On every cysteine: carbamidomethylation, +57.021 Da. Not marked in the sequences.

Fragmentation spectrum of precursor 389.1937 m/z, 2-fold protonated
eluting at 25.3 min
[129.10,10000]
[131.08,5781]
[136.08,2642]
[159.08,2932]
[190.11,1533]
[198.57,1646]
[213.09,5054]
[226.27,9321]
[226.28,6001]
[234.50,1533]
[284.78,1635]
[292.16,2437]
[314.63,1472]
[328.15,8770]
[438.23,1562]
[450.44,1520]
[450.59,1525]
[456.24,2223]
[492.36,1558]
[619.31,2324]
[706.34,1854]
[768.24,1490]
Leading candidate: ASYKPDP
Confidence in the match: 98%
Alternative assignments: none
Mods: none; Molecular formula: C35H52N8O12; Calculated mass: 776.3705 Da; Intensity explained: 48%; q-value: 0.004; From protein: Uncharacterized protein (CHLRE_16g682725v5, A8JBB4); Measured neutral mass: 776.373 Da; Residues whose order the peaks leave open: P5-P7
Peak annotations:
y3 328.15
y4 456.24
y5 619.31
y6 706.34
b2 159.08
y2-H2O 213.09
y4-H2O 438.23
a2 131.08
internal YK 292.16
imm. Y 136.08

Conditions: The study covers Synechocystis sp. PCC 6803 and Chlamydomonas reinhardtii. Conditions of this sample: extract: co-immunoprecipitation eluate, in-gel trypsin digest. Cleaved with trypsin. How were the ions fragmented? By HCD.